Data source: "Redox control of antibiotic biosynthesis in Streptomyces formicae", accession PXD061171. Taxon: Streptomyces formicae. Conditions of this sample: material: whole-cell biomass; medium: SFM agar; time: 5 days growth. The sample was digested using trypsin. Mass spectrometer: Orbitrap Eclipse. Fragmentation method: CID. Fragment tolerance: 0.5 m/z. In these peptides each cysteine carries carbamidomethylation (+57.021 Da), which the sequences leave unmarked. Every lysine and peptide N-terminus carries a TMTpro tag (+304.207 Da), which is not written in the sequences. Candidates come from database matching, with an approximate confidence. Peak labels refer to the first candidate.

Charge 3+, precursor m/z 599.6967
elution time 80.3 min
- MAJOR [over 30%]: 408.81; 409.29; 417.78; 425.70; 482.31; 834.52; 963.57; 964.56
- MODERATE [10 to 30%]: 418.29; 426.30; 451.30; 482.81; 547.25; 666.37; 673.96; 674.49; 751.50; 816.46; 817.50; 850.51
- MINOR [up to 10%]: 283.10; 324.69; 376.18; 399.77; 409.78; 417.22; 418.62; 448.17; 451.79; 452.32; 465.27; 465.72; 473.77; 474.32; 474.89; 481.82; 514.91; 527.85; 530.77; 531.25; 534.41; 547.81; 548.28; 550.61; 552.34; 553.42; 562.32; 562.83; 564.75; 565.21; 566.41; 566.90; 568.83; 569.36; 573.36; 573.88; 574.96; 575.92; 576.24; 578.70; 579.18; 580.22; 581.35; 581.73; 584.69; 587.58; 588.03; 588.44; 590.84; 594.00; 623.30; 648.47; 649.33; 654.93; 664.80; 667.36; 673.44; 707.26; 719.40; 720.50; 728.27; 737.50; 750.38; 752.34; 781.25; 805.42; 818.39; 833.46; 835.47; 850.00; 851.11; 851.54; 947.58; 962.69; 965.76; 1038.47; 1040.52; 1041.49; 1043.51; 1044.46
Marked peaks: 451.30: y1 +K; 552.34: y2 +T; 666.37: y3 +N; 737.50: y4 +A; 834.52: y5 +P; 417.78: y5^2; 474.32: y6^2 +L; 751.50: b4; 850.51: b5 +V; 425.70: b5^2; 963.57: b6 +L; 482.31: b6^2; 530.77: b7^2 +P; 566.41: b8^2 +A; 648.47: y3-H2O; 816.46: y5-H2O; 408.81: y5-H2O^2; 553.42: y2 isotope; 649.33: y3-H2O isotope; 667.36: y3 isotope; 752.34: b4 isotope; 835.47: y5 isotope; 964.56: b6 isotope
Best match: FVAEVLPANTK
ID confidence: almost certain, 99%
PTMs: only the fixed ones | Molecular formula: C71[13C]14H139N15[15N]4O22 | Theoretical neutral mass: 1796.0693 Da | Share of listed intensity explained: 65% | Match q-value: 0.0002 | Protein: Acyl-CoA synthetase (NDP forming) (KY5_5978, A0A291QHK5) | Organism: Streptomyces formicae | Observed mass: 1796.068 Da